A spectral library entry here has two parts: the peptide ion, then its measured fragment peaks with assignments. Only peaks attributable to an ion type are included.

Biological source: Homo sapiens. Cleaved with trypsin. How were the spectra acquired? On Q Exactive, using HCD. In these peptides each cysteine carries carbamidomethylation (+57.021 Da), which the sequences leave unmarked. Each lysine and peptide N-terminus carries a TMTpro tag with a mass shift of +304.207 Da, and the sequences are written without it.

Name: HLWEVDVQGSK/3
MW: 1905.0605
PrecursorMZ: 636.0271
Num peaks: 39
101.071 7 Imm-Q
110.072 17 Imm-H
159.092 78 Imm-W
187.108 9 int(VD-CO)
215.103 6 int(VD)
221.640 10 b1++
228.134 3 int(VQ)
269.679 3 y2++
272.175 4 int(LW-CO)
278.182 10 b2++
288.134 4 int(WE-CO)
300.170 6 int(LW)
305.214 19 tag ion
316.129 11 int(WE)
353.214 9 y4-H2O++
371.222 32 b3++
414.278 23 a1
429.213 4 int(LWE)
435.743 86 b4++
442.273 100 b1
451.320 32 y1
485.277 7 b5++
527.362 11 a2
530.224 3 int(WEVD)
533.786 3 b6-H2O++
538.352 17 y2
542.791 32 b6++
555.357 91 b2
577.364 3 y3-H2O
595.373 60 y3
705.422 6 y4-H2O
706.406 16 y4-NH3
713.440 7 a3
723.432 17 y4
741.431 15 b3
822.500 6 y5
870.479 15 b4
937.527 6 y6
1084.575 11 b6
Conf.: 99%

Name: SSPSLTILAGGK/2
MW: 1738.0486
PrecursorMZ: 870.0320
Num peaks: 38
185.092 9 int(SP)
215.139 5 int(LT)
280.165 10 int(PSL-H2O)
298.176 6 int(PSL)
305.214 49 tag ion
364.251 17 a1
392.246 93 b1
399.224 13 int(PSLT)
451.284 30 a2
451.320 38 y1
461.268 22 b2-H2O
479.278 90 b2
508.341 37 y2
512.308 7 int(PSLTI)
565.363 100 y3
625.391 6 int(PSLTIL)
635.364 9 a4
636.400 89 y4
645.352 6 b4-H2O
663.363 51 b4
748.451 27 a5
749.486 70 y5
758.437 9 b5-H2O
776.447 52 b5
849.501 10 a6
859.485 31 b6-H2O
862.567 26 y6
877.495 86 b6
962.585 14 a7
963.615 30 y7
972.568 30 b7-H2O
990.579 54 b7
1076.697 9 y8
1103.663 48 b8
1174.700 25 b9
1231.721 8 b10
1260.784 20 y10
1347.820 7 y11
Conf.: 99%

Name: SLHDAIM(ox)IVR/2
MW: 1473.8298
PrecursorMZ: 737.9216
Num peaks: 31
110.072 39 Imm-H
112.087 5 Imm-R-NH3
158.093 10 y1-NH3
175.119 52 y1
257.161 8 y2-NH3
274.188 8 y2
305.214 15 tag ion
324.130 5 int(HDA)
364.252 6 a1
387.271 8 y3
392.246 28 b1
414.730 46 b5++
437.216 6 int(LHDA)
470.309 9 y4-CH4SO
471.272 11 b6++
477.336 7 a2
505.330 19 b2
544.790 11 b7++
614.395 8 a3
642.391 9 b3
654.429 100 y6-CH4SO
705.923 87 parent-CH4SO++
718.430 9 y6
729.417 6 a4
757.416 31 b4
769.457 11 y7-CH4SO
828.453 14 b5
906.513 13 y8-CH4SO
913.543 11 a6
941.539 6 b6
1019.599 8 y9-CH4SO
Conf.: 99%

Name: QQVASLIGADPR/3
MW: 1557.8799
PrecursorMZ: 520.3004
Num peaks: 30
101.071 6 Imm-Q
112.087 2 Imm-R-NH3
158.092 3 y1-NH3
171.113 1 int(VA)
173.128 3 int(SL-CO)
175.119 20 y1
183.113 2 int(SL-H2O)
201.123 1 int(SL)
254.161 3 y2-H2O
255.145 9 y2-NH3
272.171 100 y2
305.214 5 tag ion
357.177 1 int(IGAD)
405.277 2 a1
433.273 23 b1
515.257 6 y5
533.336 4 a2
561.331 39 b2
628.341 5 y6
632.405 3 a3
660.399 9 b3
731.436 5 b4
741.425 1 y7
790.475 1 a5
800.458 12 b5-H2O
818.469 6 b5
828.457 2 y8
899.493 2 y9
913.541 1 b6-H2O
931.553 1 b6
Conf.: 99%